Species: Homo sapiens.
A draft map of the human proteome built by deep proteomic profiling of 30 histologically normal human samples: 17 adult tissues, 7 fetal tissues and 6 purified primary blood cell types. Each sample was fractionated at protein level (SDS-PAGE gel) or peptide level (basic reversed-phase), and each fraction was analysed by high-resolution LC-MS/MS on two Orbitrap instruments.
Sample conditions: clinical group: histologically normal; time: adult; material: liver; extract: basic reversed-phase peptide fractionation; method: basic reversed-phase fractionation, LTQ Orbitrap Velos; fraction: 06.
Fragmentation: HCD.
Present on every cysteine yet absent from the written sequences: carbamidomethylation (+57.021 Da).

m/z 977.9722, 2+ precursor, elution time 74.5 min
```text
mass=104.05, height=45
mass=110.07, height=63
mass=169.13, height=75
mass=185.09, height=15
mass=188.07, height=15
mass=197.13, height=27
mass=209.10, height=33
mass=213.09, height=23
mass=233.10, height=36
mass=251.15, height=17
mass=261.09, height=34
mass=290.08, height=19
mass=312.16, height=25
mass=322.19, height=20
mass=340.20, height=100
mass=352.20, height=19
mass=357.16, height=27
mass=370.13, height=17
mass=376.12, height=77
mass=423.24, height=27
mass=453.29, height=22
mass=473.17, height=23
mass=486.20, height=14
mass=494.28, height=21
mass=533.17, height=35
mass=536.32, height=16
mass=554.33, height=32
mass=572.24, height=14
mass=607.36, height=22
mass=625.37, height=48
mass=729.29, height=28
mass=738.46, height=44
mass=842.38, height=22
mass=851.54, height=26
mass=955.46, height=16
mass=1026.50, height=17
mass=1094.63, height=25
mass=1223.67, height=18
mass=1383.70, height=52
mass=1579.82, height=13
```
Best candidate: MEDPVCENEILATLHAI, probability 0.99
PTMs: only the fixed ones
Formula: C83H135N21O29S2
Intensity explained: 91%
Bonds covered: 12 of 16
Organism: Homo sapiens
Measured neutral mass: 1953.930 Da
Explained peaks: 340.20 y3; 376.12 b3; 169.13 internal PV-CO; 110.07 imm. H; 1383.70 y12; 625.37 y6; 104.05 imm. M; 738.46 y7; 233.10 a2; 533.17 internal CENE; 261.09 b2; 209.10 internal HA; 554.33 y5; 729.29 internal PVCENE; 423.24 internal ATLH; 357.16 internal PVC; 197.13 internal PV; 851.54 y8; 1094.63 y10; 312.16 internal DPV; 213.09 internal DP; 473.17 b4; 453.29 y4; 607.36 y6-H2O; 322.19 y3-H2O; 290.08 internal CE; 352.20 internal TLH; 1223.67 y11; 251.15 internal LH; 536.32 y5-H2O; 185.09 internal DP-CO; 486.20 internal PVCE; 572.24 b5; 1579.82 y14